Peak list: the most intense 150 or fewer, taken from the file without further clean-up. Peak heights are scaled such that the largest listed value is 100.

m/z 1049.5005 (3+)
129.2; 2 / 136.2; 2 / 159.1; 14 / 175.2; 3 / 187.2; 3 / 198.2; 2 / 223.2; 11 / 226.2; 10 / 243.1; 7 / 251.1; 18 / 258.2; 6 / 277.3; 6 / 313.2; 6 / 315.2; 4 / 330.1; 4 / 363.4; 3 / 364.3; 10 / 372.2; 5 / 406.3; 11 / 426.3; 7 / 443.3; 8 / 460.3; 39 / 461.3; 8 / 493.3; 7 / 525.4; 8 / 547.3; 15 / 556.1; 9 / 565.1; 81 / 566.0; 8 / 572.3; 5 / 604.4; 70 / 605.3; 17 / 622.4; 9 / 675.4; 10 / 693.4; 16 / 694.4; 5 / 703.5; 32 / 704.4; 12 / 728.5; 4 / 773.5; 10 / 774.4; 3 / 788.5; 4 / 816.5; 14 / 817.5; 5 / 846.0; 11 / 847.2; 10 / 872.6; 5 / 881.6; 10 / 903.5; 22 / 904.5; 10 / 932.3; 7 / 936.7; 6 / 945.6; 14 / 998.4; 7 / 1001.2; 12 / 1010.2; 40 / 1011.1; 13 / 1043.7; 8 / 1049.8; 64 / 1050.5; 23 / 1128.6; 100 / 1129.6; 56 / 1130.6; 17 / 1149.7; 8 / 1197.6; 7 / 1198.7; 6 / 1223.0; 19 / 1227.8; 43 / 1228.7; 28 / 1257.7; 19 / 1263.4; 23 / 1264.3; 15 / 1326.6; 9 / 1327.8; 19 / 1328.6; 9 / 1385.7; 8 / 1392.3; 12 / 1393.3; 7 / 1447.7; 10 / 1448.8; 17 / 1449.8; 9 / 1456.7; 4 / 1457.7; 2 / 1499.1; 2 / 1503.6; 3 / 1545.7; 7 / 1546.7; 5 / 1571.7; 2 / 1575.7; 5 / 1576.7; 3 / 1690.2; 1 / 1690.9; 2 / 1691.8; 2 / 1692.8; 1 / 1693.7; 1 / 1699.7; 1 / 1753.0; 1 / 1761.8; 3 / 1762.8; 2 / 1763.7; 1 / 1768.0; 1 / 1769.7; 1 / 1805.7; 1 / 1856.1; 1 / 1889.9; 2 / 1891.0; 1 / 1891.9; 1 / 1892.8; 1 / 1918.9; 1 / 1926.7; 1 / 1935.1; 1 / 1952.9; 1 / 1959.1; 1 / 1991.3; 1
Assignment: SYLEEAPERSEGVQDAQEPQSLVGSPSTR
Certainty: high, 99%
Modifications: none; Chemical formula: C131H208N38O52; Matched intensity: 69%; Bonds covered: 19 of 28; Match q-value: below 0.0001; Source protein: Rho guanine nucleotide exchange factor 12 (Arhgef12, F8VQN6); Residues: 318-346; Species: Mus musculus; Observed mass: 3145.480 Da; Order not shown by the fragments: S1-Y2, P7-V13, P19-Q20, S27-T28
Peak labels: 136.2 (imm Y) | 175.2 (y1) | 223.2 (a2) | 251.1 (b2) | 258.2 (y2-18) | 363.4 (y3) | 364.3 (b3) | 443.3 (y4-17) | 460.3 (y4) | 461.3 (y4 M+1) | 493.3 (b4) | 547.3 (y5) | 565.1 (y11^2) | 604.4 (y6) | 605.3 (y6 M+1) | 622.4 (b5) | 693.4 (b6) | 694.4 (b6 M+1) | 703.5 (y7) | 704.4 (y7 M+1) | 788.5 (b14^2) | 816.5 (y8) | 817.5 (y8 M+1) | 846.0 (b15^2) | 872.6 (b16-18^2) | 881.6 (b16^2) | 903.5 (y9) | 904.5 (y9 M+1) | 936.7 (b17-18^2) | 945.6 (b17^2) | 1001.2 (b18-18^2) | 1010.2 (b18^2) | 1043.7 (parent-18^3) | 1128.6 (y11) | 1129.6 (y11 M+1) | 1223.0 (b22^2) | 1227.8 (y23^2) | 1257.7 (y12) | 1263.4 (y24^2 or b23-18^2) | 1327.8 (y25^2) | 1385.7 (y13) | 1392.3 (y26^2) | 1447.7 (b13) | 1448.8 (y27^2) | 1456.7 (y14) | 1457.7 (y14 M+1) | 1571.7 (y15) | 1575.7 (b14) | 1576.7 (b14 M+1) | 1690.9 (b15) | 1761.8 (b16) | 1762.8 (b16 M+1) | 1889.9 (b17) | 1891.0 (b17 M+1)

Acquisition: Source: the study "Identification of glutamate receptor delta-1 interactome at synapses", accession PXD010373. In terms of species, the sample is from Mus musculus. The study maps proteins that bind the glutamate receptor delta-1 (GluD1) at developing synapses, to explain how it organises inhibitory synapses. GluD1 was immunoprecipitated from synaptic membrane fractions of postnatal day 15 mouse brains in three independent replicates, each compared with a control pull-down using total rabbit IgG. Sample conditions: strain: Swiss; material: brain synaptic membrane fraction; time: postnatal day 15; extract: immunoprecipitation, on-bead tryptic digest. The peptides come from proteins digested with trypsin. The instrument was Orbitrap Fusion Lumos, and the fragmentation method was HCD. Expect fragment mass errors of up to 0.5 m/z.